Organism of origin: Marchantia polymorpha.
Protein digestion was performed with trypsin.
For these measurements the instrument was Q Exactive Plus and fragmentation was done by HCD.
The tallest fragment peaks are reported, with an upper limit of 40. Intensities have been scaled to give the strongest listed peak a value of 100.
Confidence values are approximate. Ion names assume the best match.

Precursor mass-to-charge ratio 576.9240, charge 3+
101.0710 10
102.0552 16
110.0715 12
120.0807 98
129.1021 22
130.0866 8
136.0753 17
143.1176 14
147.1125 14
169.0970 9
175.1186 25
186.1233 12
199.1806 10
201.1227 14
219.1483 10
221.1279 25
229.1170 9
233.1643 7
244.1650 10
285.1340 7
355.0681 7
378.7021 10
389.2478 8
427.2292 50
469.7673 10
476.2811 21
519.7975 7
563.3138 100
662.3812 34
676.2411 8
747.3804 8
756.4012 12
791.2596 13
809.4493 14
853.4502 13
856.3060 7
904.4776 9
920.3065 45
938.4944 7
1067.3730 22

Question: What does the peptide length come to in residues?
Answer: It has 14 residues.

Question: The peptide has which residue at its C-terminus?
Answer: Arginine (R).

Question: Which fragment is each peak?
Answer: 175.1186 = y1+ +R, 389.2478 = y3+ +IT, 476.2811 = y4+ +S, 563.3138 = y5+ +S, 662.3812 = y6+ +V, 809.4493 = y7+ +F, 938.4944 = y8+ +E, 285.1340 = b2+ +HF, 676.2411 = b5+ +DM[Oxidation]E, 791.2596 = b6+ +D, 920.3065 = b7+ +E, 1067.3730 = b8+ +F, 186.1233 = y3-H2O++, 856.3060 = b7-CH4SO+, 201.1227 = SI internal, 102.0552 = immonium E, 110.0715 = immonium H, 120.0807 = immonium F

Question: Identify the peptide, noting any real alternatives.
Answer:
1. HFDM[Oxidation]EDEFVSSITR (0.99)

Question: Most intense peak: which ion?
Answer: You are looking at y5+ at m/z 563.3138, which corresponds to the last 5 residues (SSITR), charge 1+.

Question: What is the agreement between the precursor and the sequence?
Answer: m/z calculated: 576.9226. Resulting error: +2.4 ppm.

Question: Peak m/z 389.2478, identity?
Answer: Peak m/z 389.2478 -> y3+: the last 3 residues (ITR), charge 1+.

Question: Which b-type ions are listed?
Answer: b2, b5, b6, b7 and b8.